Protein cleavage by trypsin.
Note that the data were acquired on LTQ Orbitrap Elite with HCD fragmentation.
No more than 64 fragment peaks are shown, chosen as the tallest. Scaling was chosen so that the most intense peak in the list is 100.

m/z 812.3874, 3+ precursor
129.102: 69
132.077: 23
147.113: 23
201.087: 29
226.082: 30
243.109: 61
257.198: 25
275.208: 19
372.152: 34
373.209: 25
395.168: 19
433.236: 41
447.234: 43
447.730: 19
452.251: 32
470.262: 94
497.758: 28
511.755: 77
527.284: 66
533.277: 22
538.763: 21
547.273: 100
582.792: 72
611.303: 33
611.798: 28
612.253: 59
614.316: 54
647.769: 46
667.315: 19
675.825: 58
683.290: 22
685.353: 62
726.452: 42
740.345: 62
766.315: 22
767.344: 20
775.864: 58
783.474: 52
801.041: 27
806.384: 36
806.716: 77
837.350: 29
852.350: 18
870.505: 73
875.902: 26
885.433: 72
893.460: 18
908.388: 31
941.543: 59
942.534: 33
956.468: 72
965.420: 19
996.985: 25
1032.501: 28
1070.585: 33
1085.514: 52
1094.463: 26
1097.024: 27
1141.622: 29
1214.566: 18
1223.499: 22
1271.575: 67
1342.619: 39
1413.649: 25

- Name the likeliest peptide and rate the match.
  #1 KKNQEAGHEAAGEEAAEASGPPEK (prob. 85%)
#2 other (prob. 15%)

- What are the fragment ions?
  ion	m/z
b2^2	129.102
y1	147.113
int(EA)	201.087
int(NQ)	243.109
b2	257.198
int(NQE)	372.152
y3	373.209
int(EAGH)	395.168
b8^2	447.234
y4-18	452.251
y4	470.262
b9^2	511.755
y5	527.284
b10-17^2	538.763
b10^2	547.273
b11^2	582.792
b12^2	611.303
y6	614.316
b13-17^2	667.315
b13^2	675.825
y7	685.353
b14^2	740.345
b15^2	775.864
precursor-18^3	806.384
precursor-17^3	806.716
b17^2	875.902
y9	885.433
b8	893.460
y10	956.468
y11	1085.514
y12	1214.566
y13	1271.575
y14	1342.619
y15	1413.649